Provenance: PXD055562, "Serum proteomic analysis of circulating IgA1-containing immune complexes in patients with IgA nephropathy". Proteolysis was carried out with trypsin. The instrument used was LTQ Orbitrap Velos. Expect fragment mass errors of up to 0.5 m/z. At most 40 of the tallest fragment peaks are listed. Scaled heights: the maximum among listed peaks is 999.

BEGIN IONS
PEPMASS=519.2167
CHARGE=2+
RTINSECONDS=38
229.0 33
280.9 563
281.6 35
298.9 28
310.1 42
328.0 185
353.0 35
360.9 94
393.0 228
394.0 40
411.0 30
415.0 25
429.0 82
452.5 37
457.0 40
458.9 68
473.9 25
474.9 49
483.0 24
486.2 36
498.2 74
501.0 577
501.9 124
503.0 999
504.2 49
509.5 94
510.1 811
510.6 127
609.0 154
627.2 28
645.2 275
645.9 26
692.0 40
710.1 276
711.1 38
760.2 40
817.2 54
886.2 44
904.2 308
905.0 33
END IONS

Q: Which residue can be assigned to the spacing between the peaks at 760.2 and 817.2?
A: A difference of 57.0 is observed; it matches glycine (G), residue mass 57.0.

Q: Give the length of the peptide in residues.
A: 10 residues.

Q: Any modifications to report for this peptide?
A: None.

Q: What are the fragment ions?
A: [(393.0, "y4"), (609.0, "y6"), (710.1, "y7"), (229.0, "b2"), (328.0, "b3"), (429.0, "b4"), (645.2, "b6"), (760.2, "b7"), (817.2, "b8"), (904.2, "b9"), (692.0, "y7-H2O"), (310.1, "b3-H2O"), (411.0, "b4-H2O"), (498.2, "b5-H2O"), (627.2, "b6-H2O"), (886.2, "b9-H2O"), (510.1, "parent-H2O++"), (394.0, "y4 iso1"), (711.1, "y7 iso1"), (905.0, "b9 iso1")]

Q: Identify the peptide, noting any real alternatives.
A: EVVTSEDGSD (secure, 99%)

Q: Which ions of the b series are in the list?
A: b2, b3, b4, b6, b7, b8 and b9.

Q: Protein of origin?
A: Fibrinogen alpha chain (FGA, P02671), residues 481 to 490.

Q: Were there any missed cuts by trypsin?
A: No, none.

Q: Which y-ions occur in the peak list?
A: y4, y6 and y7.